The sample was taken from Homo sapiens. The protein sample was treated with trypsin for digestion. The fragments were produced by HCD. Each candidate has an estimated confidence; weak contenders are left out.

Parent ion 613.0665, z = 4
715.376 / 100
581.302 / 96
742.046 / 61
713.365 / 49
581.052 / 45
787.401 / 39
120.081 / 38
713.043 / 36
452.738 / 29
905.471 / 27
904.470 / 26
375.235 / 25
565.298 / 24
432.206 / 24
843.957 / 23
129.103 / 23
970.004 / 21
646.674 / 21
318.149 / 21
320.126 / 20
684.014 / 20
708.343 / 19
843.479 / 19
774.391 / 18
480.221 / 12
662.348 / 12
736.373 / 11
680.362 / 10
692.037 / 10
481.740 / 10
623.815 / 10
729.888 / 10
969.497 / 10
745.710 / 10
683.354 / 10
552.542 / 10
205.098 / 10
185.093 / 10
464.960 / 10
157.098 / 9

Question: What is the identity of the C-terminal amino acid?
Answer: That is arginine (R).

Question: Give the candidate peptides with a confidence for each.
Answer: AGPSAQGGHLDVLM(+15.99)QQKPQDLSR, probability 99%

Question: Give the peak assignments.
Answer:
| m/z | ion |
|---|---|
| 375.235 | y3 |
| 715.376 | y6 |
| 843.479 | y7 |
| 623.815 | y10(2+) |
| 680.362 | y11(2+) |
| 729.888 | y12(2+) |
| 787.401 | y13(2+) |
| 843.957 | y14(2+) |
| 969.497 | y17(2+) |
| 646.674 | y17(3+) |
| 713.043 | y19(3+) |
| 742.046 | y20(3+) |
| 774.391 | y21(3+) |
| 581.052 | y21(4+) |
| 581.302 | y21(4+) iso1 |
| 970.004 | y17(2+) iso1 |